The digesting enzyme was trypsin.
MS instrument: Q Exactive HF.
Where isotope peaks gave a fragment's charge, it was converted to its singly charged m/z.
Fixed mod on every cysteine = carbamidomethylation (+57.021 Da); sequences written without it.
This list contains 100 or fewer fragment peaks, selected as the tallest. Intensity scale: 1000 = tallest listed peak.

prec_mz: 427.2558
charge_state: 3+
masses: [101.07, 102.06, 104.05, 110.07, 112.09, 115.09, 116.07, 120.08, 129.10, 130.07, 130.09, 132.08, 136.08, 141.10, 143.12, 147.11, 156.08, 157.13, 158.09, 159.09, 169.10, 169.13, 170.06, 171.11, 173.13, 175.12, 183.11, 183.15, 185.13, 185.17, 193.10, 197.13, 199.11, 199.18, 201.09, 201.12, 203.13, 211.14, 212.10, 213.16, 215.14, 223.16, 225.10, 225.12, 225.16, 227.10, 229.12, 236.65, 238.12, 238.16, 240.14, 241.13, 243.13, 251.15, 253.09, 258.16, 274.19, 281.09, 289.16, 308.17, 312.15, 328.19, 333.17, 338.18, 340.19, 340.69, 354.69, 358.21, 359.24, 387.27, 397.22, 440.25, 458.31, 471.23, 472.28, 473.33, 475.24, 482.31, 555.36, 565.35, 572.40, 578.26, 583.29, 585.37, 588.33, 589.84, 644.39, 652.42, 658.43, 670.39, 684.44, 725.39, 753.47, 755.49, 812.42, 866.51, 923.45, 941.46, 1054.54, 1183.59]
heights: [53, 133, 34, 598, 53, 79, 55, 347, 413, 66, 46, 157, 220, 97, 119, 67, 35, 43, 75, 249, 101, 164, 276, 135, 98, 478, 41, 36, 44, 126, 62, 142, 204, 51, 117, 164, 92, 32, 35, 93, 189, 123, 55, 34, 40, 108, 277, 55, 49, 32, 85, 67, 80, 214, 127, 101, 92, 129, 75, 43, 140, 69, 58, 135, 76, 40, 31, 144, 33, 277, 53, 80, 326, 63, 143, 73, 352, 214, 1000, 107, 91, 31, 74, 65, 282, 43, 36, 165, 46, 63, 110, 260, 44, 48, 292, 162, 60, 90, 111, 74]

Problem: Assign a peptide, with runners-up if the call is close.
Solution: WVKPVDPALVR
Match confidence: 99%
Other possibilities: none in contention

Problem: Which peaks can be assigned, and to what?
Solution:
y1	175.12
y2	274.19
y3	387.27
y4	458.31
y5	555.36
y6	670.39
y8	866.51
y1-NH3	158.09
b3-NH3	397.22
b6-NH3++	354.69
a2	258.16
PVD internal	312.15
KPVD internal	440.25
Imm-R-NH3	112.09
Imm-W	159.09

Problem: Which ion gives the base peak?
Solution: Assignment for m/z 555.36: y5, i.e. the last 5 residues (PALVR), charge 1+.